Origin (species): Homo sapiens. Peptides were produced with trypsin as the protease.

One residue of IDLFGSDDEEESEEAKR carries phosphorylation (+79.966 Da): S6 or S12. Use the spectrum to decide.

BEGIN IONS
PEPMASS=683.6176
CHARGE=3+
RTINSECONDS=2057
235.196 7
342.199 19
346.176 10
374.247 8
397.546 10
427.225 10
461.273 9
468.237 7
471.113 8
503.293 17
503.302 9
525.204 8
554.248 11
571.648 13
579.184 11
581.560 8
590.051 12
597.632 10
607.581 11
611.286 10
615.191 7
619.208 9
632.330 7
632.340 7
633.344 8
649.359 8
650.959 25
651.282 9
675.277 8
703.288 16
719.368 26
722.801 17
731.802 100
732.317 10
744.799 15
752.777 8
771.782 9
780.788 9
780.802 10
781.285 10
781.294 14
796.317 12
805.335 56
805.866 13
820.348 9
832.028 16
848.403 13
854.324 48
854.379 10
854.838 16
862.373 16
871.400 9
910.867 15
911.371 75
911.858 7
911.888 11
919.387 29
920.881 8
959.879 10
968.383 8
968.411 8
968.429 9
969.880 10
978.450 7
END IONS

Compatible with y6 at 719.368 and y7 at 848.403: S6. Not compatible: S12. Answer: S6 (IDLFGS(+79.97)DDEEESEEAKR).

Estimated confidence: 0.99
Fragment assignments: {"b3": 342.20, "y3": 374.25, "y4": 503.29, "y15^3+": 607.58, "y5": 632.34, "precursor-98^3+": 650.96, "y12-98^2+": 703.29, "y6": 719.37, "y13-98^2+": 731.80, "y13-18^2+": 771.78, "y13^2+": 780.79, "y13^2+ M+1": 781.29, "y13^2+ M+1": 781.29, "y14-98^2+": 805.34, "y7": 848.40, "y14^2+": 854.32, "y15^2+": 910.87, "y16-98^2+": 919.39, "y16-17^2+": 959.88, "y16^2+": 968.38}